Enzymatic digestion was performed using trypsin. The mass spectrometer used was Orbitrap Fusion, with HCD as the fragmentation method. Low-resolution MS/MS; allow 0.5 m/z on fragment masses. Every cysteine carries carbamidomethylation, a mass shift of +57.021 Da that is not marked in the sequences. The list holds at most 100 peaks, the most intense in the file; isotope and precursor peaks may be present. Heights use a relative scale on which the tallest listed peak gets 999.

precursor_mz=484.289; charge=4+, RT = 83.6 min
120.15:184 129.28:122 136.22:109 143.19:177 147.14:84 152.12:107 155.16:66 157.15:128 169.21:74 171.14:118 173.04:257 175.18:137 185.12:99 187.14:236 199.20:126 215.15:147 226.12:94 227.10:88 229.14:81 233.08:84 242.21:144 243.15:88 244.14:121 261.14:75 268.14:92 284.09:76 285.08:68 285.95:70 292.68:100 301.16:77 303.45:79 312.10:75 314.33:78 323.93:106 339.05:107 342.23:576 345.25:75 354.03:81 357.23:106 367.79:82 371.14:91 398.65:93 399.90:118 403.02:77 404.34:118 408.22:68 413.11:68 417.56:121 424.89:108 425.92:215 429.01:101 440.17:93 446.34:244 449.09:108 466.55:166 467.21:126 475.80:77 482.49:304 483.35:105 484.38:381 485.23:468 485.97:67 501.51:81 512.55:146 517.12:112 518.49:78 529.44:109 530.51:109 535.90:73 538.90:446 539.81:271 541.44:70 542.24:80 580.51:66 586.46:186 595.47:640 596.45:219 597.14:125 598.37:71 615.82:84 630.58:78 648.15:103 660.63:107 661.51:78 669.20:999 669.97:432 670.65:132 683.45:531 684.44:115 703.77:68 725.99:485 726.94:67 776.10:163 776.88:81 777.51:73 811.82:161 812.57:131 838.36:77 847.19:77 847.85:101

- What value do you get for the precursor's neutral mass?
  1933.127 Da, from (m/z − 1.00728) × 4.

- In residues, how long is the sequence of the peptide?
  18 residues in total.

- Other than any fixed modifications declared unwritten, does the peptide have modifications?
  No, nothing to report.

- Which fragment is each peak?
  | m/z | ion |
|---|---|
| 175.18 | y1 |
| 371.14 | y3 |
| 538.90 | y9²⁺ |
| 595.47 | y10²⁺ |
| 669.20 | y11²⁺ |
| 776.10 | y13²⁺ |
| 811.82 | y14²⁺ |
| 847.19 | y15²⁺ |
| 242.21 | b3 |
| 120.15 | immonium F |

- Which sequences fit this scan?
  AGLAATLFLILHEGRPVR [99%]